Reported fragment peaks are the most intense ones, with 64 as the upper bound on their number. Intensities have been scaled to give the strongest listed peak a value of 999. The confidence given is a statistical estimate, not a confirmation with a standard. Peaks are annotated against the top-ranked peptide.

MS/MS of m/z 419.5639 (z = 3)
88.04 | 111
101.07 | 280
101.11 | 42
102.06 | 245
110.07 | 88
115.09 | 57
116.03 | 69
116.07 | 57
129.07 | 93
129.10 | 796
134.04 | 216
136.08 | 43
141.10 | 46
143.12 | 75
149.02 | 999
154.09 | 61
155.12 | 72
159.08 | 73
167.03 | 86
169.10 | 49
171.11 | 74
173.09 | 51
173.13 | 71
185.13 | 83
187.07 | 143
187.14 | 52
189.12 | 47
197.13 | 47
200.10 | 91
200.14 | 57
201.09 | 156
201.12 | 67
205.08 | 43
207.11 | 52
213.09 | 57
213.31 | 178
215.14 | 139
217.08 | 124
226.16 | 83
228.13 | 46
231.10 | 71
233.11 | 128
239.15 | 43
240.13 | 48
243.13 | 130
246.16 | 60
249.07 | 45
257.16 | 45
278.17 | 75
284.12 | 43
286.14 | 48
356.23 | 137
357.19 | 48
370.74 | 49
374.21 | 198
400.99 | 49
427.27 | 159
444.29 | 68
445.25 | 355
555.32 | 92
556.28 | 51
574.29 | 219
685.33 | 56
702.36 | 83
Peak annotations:
m/z 246.16: y2
m/z 374.21: y3
m/z 445.25: y4
m/z 574.29: y5
m/z 702.36: y6
m/z 257.16: b2
m/z 356.23: b3
m/z 427.27: b4
m/z 555.32: b5
m/z 278.17: b5²⁺
m/z 357.19: y3-NH3
m/z 556.28: y5-H2O
m/z 685.33: y6-NH3
m/z 239.15: b2-H2O
m/z 240.13: b2-NH3
m/z 101.11: a1
m/z 101.07: Imm-Q
m/z 102.06: Imm-E
Best hit: KQVAQQEAQRA
Confidence: 0.99
Mods: none
Formula: C51H89N19O18
Calculated monoisotopic mass: 1255.6633 Da
Explained intensity: 30%
Cleavages seen: 8 of 10
Residues the ladder does not order: K1-Q2, R10-A11

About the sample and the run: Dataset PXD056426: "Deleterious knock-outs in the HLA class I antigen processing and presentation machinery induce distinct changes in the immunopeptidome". The analysed material came from Homo sapiens. The study examines how knocking out single genes of the HLA class I antigen processing and presentation machinery (B2M, TAP1, TAP2, TAPBP, IRF2, PDIA3, ERAP1, GANAB, SPPL3, CANX, CALR) in isogenic HAP1 cells changes the presented immunopeptidome compared with wild type cells. Three biological replicates per clone were immunoprecipitated for HLA-I peptides and measured by DDA and DIA, alongside shotgun proteomics. Experimental condition: strain: HAP1; material: cultured cells; extract: HLA class I immunopeptides (W6/32 immunoprecipitation). These peptides were analyzed without prior protease digestion. Spectra from Q Exactive HF, fragmentation method HCD.